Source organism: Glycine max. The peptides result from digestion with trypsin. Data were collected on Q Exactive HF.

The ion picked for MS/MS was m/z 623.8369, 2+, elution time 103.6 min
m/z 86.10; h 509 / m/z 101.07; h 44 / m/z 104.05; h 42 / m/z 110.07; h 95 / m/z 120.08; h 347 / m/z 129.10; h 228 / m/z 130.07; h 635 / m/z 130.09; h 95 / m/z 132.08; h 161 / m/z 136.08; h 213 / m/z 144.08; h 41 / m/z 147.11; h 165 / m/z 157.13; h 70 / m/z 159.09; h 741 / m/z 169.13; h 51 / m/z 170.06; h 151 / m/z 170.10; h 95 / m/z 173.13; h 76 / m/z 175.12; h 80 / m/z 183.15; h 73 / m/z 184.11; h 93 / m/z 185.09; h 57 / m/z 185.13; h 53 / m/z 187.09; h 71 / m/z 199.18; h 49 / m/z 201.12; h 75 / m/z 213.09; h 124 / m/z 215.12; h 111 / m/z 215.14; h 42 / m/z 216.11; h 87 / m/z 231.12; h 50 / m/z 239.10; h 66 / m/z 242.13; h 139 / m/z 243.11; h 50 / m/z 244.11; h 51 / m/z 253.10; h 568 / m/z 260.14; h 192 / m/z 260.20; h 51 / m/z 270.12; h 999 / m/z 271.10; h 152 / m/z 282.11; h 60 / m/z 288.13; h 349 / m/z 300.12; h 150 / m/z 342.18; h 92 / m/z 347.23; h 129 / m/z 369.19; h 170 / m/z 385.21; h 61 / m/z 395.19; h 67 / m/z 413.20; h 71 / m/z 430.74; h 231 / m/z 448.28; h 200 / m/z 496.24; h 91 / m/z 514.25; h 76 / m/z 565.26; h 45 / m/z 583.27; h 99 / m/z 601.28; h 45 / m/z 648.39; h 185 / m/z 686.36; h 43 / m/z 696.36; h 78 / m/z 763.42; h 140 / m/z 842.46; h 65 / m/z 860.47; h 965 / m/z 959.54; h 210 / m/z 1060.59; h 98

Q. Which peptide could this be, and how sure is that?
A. WTVPDSLTSLK (99%)

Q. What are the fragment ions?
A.
| m/z | ion |
|---|---|
| 86.10 | imm. L/I |
| 129.10 | y1-H2O |
| 130.09 | y1-NH3 |
| 147.11 | y1 |
| 159.09 | imm. W |
| 173.13 | internal TV-CO |
| 185.09 | internal PD-CO |
| 201.12 | internal TV |
| 213.09 | internal PD |
| 215.14 | internal LT |
| 260.14 | a2 |
| 260.20 | y2 |
| 270.12 | b2-H2O |
| 282.11 | internal PDS-H2O |
| 288.13 | b2 |
| 300.12 | internal PDS |
| 347.23 | y3 |
| 369.19 | b3-H2O |
| 413.20 | internal TVPD |
| 430.74 | y8²⁺ |
| 448.28 | y4 |
| 514.25 | internal PDSLT |
| 648.39 | y6 |
| 763.42 | y7 |
| 842.46 | y8-H2O |
| 860.47 | y8 |
| 959.54 | y9 |
| 1060.59 | y10 |

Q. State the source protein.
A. DHAR class glutathione S-transferase (DHAR3, C6TGU0), residues 219 to 229; the same sequence is also encoded elsewhere (other genes: 2).

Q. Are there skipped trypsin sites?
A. There are none.

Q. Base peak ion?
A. The ion observed at m/z 270.12 is b2-H2O. It represents the first 2 residues (WT), charge 1+ after loss of water.

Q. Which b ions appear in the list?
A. b2.